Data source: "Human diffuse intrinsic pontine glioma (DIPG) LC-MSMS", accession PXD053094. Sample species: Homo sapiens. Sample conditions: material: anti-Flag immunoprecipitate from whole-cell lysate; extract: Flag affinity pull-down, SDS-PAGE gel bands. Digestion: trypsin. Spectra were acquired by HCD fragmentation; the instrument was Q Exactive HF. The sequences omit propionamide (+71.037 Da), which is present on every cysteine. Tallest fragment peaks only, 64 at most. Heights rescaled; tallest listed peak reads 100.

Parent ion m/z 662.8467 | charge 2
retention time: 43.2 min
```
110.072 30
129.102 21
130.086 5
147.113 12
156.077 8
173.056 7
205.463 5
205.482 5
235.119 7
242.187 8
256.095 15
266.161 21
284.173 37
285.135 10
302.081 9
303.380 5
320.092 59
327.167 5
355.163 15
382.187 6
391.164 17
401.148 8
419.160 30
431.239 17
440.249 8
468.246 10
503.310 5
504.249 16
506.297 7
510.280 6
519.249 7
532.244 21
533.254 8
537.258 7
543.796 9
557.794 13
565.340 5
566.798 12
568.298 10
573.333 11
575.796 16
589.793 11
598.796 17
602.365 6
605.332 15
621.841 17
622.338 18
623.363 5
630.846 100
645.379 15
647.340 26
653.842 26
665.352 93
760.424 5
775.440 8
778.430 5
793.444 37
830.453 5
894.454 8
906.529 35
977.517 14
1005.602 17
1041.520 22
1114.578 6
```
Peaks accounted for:
110.072 → imm(H)
129.102 → y1-H2O
130.086 → y1-NH3
147.113 → y1
173.056 → b2
235.119 → int(PH)
242.187 → int(LK)
256.095 → b3-CH4SO
266.161 → y2-H2O
284.173 → y2
285.135 → int(HF)
302.081 → b3-H2O
320.092 → b3
355.163 → b4-CH4SO
382.187 → int(PHF)
391.164 → a4
401.148 → b4-H2O
419.160 → b4
431.239 → y3
468.246 → b5-CH4SO
503.310 → y8²⁺
504.249 → a5
510.280 → int(KPHF)
519.249 → int(PHFH)
532.244 → b5
568.298 → y4
573.333 → y10-CH4SO²⁺
589.793 → b10²⁺
605.332 → y10²⁺
630.846 → parent-CH4SO²⁺
653.842 → parent-H2O²⁺
665.352 → y5
793.444 → y6
830.453 → b8-CH4SO
894.454 → b8
906.529 → y7
977.517 → b9-CH4SO
1005.602 → y8
1041.520 → b9
1114.578 → b10-CH4SO
Peptide call: N[Deamidated]GM[Oxidation]VLKPHFHK
Confidence in the match: 0.99
Mods: deamidation on N1 and oxidation on M3; Theoretical neutral mass: 1323.6758 Da; Share of listed intensity explained: 77%; Bonds covered: 10 of 10; Protein: Large ribosomal subunit protein eL13 (RPL13, P26373); Protein positions: 6-16; Species: Homo sapiens; Precursor neutral mass: 1323.679 Da; Stretches of unproven order: none